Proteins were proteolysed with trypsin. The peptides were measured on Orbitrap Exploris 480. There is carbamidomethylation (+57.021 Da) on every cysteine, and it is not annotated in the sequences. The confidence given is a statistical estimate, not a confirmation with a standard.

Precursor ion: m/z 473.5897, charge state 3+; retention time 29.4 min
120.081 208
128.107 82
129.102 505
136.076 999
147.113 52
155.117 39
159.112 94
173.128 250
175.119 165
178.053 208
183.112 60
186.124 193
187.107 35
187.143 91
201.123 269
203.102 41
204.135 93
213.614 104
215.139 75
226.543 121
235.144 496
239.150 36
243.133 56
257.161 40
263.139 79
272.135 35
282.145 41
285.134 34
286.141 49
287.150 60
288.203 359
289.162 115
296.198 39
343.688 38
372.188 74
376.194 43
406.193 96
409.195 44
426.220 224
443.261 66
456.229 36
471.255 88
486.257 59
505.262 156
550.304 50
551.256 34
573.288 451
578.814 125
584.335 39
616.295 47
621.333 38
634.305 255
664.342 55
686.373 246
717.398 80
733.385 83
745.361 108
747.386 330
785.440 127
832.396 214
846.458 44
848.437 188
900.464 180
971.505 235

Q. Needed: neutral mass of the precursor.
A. (m/z − 1.00728) × 3 = 1417.747 Da.

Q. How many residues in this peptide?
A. Peptide length = 12 residues.

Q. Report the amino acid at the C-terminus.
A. R (arginine).

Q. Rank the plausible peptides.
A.
#1 YVGKADVIFHNR (prob. 0.99)

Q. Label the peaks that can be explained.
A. 120.081 is Imm-F, 136.076 is Imm-Y, 175.119 is y1, 186.124 is int. GK, 213.614 is y3++, 235.144 is a2, 257.161 is int. GKA, 263.139 is b2, 272.135 is y2-NH3, 285.134 is int. FH, 286.141 is int. ADV, 287.150 is y4++, 289.162 is y2, 343.688 is y5++, 372.188 is int. GKAD, 409.195 is y3-NH3, 426.220 is y3, 486.257 is y8++, 550.304 is y9++, 573.288 is y4, 578.814 is y10++, 686.373 is y5, 733.385 is b7, 785.440 is y6, 900.464 is y7, 971.505 is y8

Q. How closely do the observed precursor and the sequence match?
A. The m/z calculates to 473.5895, so the error is +0.4 ppm.

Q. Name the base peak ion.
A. m/z: 136.076 | Ion: Imm-Y | Description: the immonium ion of tyrosine